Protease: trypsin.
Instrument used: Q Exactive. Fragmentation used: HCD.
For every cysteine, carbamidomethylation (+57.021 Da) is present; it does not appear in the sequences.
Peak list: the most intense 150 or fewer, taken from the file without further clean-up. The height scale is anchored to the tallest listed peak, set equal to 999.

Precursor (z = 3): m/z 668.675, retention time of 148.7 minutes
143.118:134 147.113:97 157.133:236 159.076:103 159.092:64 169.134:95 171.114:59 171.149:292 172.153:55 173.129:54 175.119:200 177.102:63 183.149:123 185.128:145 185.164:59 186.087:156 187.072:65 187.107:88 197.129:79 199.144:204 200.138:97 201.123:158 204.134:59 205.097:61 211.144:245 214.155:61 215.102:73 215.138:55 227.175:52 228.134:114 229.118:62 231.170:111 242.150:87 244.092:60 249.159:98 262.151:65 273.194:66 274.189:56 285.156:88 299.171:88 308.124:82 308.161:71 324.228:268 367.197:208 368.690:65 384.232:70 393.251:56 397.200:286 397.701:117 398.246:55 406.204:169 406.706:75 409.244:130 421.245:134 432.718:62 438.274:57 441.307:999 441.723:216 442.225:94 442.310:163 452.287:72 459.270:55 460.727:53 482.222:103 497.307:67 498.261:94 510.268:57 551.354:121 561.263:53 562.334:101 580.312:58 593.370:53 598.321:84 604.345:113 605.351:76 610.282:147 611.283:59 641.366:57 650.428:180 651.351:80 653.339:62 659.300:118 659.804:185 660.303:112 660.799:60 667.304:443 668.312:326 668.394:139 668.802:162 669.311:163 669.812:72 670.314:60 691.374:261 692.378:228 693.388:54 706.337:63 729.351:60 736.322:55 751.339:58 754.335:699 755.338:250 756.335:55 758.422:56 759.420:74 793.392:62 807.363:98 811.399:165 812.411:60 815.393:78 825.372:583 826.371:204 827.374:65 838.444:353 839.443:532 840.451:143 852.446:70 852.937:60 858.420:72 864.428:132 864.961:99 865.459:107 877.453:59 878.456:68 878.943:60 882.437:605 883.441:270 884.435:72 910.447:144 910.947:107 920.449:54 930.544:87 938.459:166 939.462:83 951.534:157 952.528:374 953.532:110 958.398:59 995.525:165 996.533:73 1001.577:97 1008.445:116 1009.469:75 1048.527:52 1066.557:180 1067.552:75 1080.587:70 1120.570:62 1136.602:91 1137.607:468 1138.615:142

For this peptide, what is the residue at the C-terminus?
The residue is lysine (K).

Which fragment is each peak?
147.113 = y1, 157.133 = a2, 185.128 = b2, 186.087 = int GGA, 242.150 = int GAL, 244.092 = int GAN(deam), 367.197 = y3, 409.244 = int PPLT, 460.727 = y10-H2O(2+), 482.222 = y4, 593.370 = b6, 610.282 = y6, 611.283 = y6 isotope, 736.322 = y8-H2O, 754.335 = y8, 755.338 = y8 isotope, 756.335 = y8 2nd isotope, 807.363 = y9-H2O, 825.372 = y9, 826.371 = y9 isotope, 827.374 = y9 2nd isotope, 910.447 = y19(2+), 910.947 = y19(2+) isotope, 920.449 = y10-H2O, 938.459 = y10, 939.462 = y10 isotope, 995.525 = b10, 996.533 = b10 isotope, 1066.557 = b11, 1067.552 = b11 isotope

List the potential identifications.
- ALPPLTPM(ox)TGALASGGAN(deam)GYK: probable

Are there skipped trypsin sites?
No, none.

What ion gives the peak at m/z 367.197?
Peak at m/z 367.197, assigned y3: the last 3 residues (GYK), charge 1+.

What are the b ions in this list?
b2, b6, b10 and b11.

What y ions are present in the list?
y1, y3, y4, y6, y8, y9, y10 and y19.